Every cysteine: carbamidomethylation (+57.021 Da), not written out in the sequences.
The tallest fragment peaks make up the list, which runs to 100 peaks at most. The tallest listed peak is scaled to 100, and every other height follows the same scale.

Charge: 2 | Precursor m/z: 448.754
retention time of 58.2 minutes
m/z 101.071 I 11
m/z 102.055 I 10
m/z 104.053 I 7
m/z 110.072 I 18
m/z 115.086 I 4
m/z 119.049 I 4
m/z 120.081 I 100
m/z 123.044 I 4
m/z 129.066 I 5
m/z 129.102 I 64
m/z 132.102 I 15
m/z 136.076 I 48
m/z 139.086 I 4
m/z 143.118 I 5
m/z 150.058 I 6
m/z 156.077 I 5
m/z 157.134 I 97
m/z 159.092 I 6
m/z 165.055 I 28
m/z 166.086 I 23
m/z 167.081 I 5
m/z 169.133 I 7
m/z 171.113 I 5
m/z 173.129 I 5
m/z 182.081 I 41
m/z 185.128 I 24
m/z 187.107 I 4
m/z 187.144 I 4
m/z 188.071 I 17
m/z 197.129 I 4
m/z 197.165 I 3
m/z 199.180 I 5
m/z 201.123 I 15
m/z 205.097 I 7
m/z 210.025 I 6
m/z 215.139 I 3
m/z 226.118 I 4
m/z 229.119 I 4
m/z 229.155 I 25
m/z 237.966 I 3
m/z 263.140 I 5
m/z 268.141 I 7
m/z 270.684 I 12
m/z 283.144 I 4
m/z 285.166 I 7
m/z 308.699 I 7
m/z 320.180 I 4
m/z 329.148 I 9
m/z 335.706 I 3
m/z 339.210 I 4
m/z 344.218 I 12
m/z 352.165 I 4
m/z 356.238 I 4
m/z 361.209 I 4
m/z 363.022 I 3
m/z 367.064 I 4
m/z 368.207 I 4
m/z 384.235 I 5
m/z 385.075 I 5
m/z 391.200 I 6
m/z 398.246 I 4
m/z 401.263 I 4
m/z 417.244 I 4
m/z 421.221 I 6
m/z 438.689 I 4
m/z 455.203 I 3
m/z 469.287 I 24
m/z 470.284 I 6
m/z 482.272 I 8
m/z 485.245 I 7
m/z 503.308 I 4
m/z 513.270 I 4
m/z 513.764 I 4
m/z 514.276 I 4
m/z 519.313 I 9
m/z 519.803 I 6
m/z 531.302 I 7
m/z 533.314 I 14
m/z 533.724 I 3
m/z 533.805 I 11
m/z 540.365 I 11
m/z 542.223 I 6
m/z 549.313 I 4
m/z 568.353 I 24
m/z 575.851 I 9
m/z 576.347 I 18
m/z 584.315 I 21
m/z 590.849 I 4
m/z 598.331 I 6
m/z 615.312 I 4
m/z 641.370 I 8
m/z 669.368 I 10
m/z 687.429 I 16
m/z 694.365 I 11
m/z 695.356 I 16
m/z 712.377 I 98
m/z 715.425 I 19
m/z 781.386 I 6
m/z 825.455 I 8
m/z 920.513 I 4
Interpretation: ALQRVFY (secure)
Share of listed intensity explained: 48%; Backbone bonds with an ion: 6 of 6; Order taken from the database: none
Ions assigned: 120.081 [immonium F]; 712.377 [y5]; 157.134 [a2]; 136.076 [immonium Y]; 182.081 [y1]; 469.287 [b4]; 185.128 [b2]; 568.353 [b5]; 584.315 [y4]; 715.425 [b6]; 687.429 [a6]; 695.356 [y5-NH3]; 101.071 [immonium Q]; 329.148 [y2]; 825.455 [y6]; 531.302 [QRVF internal]; 285.166 [QR internal]; 384.235 [QRV internal]; 398.246 [LQR internal]

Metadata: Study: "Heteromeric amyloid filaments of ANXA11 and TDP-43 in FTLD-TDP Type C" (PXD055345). Sample origin: Homo sapiens. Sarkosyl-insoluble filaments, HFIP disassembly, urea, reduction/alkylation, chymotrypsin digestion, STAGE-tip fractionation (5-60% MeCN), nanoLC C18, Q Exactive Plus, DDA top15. Sample conditions: material: prefrontal cortex, sarkosyl-insoluble filament extract; clinical group: FTLD-TDP type C; extract: sarkosyl-insoluble, chymotrypsin digest; fraction: 1. The peptides result from digestion with chymotrypsin. Spectra were acquired by HCD fragmentation; the instrument was Q Exactive Plus.